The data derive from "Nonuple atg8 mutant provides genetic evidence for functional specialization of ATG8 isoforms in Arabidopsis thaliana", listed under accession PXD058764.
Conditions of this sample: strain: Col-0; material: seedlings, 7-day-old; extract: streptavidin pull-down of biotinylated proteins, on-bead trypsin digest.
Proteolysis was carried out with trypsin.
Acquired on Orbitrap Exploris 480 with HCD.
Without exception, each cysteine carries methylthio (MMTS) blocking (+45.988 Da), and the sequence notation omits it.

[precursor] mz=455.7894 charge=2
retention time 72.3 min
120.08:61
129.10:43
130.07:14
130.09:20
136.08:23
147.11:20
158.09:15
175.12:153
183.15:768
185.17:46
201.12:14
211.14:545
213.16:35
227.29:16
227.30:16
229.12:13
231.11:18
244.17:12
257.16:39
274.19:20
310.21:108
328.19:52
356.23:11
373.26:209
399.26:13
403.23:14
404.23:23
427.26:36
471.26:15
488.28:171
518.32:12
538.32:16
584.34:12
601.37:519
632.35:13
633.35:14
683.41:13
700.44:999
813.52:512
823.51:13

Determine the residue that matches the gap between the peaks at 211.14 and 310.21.
The distance between the peaks is 99.07, which fits the residue mass of valine (V), 99.07.

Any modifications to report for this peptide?
The answer is no.

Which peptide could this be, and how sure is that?
PLVLDVVR [very strong]

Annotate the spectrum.
  158.09 y1-17
  175.12 y1
  183.15 a2
  185.17 internal-LV-28
  201.12 internal-LD-28
  211.14 b2
  213.16 internal-LV
  229.12 internal-LD
  257.16 y2-17
  274.19 y2
  310.21 b3
  328.19 internal-VLD
  356.23 y3-17
  373.26 y3
  427.26 internal-VLDV
  471.26 y4-17
  488.28 y4
  538.32 b5
  584.34 y5-17
  601.37 y5
  683.41 y6-17
  700.44 y6
  813.52 y7

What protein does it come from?
Aspartate aminotransferase, cytoplasmic isozyme 1 (ASP2, P46645), residues 46 to 53; number of other genes with the same peptide: 6.

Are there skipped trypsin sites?
Missed sites: 0.

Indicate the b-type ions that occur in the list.
b2, b3 and b5.